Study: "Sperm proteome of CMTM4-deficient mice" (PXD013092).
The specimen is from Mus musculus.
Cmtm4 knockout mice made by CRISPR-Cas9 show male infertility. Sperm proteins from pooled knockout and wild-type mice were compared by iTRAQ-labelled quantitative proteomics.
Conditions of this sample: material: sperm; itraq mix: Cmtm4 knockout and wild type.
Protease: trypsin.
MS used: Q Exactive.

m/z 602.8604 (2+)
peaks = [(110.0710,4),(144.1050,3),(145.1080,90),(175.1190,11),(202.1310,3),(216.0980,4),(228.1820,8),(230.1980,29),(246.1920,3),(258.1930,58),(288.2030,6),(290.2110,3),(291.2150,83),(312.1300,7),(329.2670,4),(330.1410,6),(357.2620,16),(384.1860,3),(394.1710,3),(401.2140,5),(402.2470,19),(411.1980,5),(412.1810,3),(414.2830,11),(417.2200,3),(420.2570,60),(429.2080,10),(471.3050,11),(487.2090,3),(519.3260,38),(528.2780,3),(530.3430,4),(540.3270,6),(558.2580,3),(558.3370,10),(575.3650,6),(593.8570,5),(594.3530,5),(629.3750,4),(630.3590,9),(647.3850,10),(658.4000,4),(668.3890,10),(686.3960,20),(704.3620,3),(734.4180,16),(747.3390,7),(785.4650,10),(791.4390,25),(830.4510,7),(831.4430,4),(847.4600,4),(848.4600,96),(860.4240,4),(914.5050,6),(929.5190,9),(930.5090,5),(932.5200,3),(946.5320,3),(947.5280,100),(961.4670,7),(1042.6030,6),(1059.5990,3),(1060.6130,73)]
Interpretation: (+144.10)-IVGGSQVEK(+144.10) (firm)
Mods: an iTRAQ 4-plex tag on the N-terminus and an iTRAQ 4-plex tag on K9 | Calculated mass: 1203.7067 Da | Explained intensity: 79% | Bond coverage: 8 of 8 | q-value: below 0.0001 | Protein's organism: Mus musculus | Residues the ladder does not order: none
Annotated peaks: y8 at 947.5280 | y7 at 848.4600 | intact tag at 145.1080 | y1 at 291.2150 | y2 at 420.2570 | b1 at 258.1930 | y3 at 519.3260 | a1 at 230.1980 | y6 at 791.4390 | b6 at 686.3960 | y2-18 at 402.2470 | b2 at 357.2620 | y5 at 734.4180 | b4 at 471.3050 | b3 at 414.2830 | b6-18 at 668.3890 | y4 at 647.3850 | b5 at 558.3370 | b7 at 785.4650 | y4-17 at 630.3590 | y8-18 at 929.5190 | y7-18 at 830.4510 | b5-18 at 540.3270 | GGSQ internal at 330.1410 | b8 at 914.5050 | y8-17 at 930.5090 | precursor-17^2 at 594.3530 | precursor-18^2 at 593.8570 | a5 at 530.3430 | SQ internal at 216.0980 | a6 at 658.4000 | y4-18 at 629.3750 | a2 at 329.2670